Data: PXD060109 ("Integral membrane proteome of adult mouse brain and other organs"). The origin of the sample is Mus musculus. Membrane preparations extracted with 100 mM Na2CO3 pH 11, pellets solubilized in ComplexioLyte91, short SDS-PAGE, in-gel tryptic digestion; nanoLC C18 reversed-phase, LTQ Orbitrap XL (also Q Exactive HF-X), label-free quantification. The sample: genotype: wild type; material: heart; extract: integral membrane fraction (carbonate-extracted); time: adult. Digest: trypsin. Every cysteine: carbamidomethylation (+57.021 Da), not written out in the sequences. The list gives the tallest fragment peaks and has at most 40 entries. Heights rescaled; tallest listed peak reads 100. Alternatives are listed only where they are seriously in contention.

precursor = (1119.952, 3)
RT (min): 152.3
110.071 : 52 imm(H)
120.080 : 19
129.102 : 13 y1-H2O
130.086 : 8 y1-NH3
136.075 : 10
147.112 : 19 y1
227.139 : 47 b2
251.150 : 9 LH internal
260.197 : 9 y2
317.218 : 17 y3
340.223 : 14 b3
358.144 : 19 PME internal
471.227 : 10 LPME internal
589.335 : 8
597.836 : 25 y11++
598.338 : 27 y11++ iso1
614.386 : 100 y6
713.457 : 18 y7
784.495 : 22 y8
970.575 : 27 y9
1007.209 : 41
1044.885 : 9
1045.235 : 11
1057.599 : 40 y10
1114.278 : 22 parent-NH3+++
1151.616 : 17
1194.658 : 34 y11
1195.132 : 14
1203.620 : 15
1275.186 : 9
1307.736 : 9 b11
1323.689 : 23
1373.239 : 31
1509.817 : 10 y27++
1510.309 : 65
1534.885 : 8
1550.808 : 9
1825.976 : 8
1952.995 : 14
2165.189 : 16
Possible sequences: {"[+27.9949]-VVLPMELPIRMLISSEDVLHSWAVPSLGLK": 0.40, "none of these": 0.60}